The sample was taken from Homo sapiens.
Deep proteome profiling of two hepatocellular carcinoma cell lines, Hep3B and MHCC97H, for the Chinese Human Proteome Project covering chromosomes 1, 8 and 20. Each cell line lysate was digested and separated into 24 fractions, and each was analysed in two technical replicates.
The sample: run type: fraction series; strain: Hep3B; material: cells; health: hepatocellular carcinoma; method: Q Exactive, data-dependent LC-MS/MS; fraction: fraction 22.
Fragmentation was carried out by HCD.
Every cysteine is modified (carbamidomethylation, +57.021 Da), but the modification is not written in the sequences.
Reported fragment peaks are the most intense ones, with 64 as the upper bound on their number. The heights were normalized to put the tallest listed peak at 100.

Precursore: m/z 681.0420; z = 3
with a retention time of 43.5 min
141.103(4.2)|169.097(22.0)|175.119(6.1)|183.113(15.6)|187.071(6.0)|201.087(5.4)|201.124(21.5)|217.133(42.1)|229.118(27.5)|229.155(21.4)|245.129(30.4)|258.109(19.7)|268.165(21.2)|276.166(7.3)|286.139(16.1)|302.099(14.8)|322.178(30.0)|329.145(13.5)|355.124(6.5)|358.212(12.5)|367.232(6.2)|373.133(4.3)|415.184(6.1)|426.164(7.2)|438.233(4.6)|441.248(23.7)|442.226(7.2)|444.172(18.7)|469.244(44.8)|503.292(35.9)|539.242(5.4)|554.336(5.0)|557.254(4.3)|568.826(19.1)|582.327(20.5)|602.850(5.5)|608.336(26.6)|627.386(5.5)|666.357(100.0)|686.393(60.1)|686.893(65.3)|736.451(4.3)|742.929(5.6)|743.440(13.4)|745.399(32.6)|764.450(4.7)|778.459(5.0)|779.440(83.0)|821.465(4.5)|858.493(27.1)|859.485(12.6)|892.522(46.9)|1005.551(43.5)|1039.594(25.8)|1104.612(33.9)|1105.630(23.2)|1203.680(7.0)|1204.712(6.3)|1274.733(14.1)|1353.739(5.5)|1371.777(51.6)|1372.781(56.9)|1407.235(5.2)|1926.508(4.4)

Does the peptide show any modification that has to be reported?
No, nothing to report.

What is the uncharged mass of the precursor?
It comes to 2040.104 Da, via (m/z − 1.00728) × 3.

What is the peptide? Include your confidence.
LDGEAALPAVVFLHGLFGSK
ID confidence: 0.99

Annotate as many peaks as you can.
- 686.893: y13^2 isotope
- 686.393: y13^2
- 1372.781: y13 isotope
- 1371.777: y13
- 1005.551: y9
- 1104.612: y10
- 745.399: y7
- 229.118: b2
- 858.493: y8
- 608.336: y6
- 201.124: a2
- 268.165: internal PAV
- 258.109: internal GEA
- 286.139: b3
- 302.099: internal DGE
- 1274.733: y12
- 329.145: internal GEAA
- 276.166: y5^2
- 1203.680: y11
- 367.232: internal PAVV
- 415.184: b4
- 742.929: y14^2
- 627.386: internal PAVVFL
- 539.242: b6-18
- 778.459: y15^2
- 438.233: y4
- 373.133: internal DGEA
- 557.254: b6

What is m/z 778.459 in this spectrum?
That peak, m/z 778.459, is y15^2: the last 15 residues (ALPAVVFLHGLFGSK), charge 2+.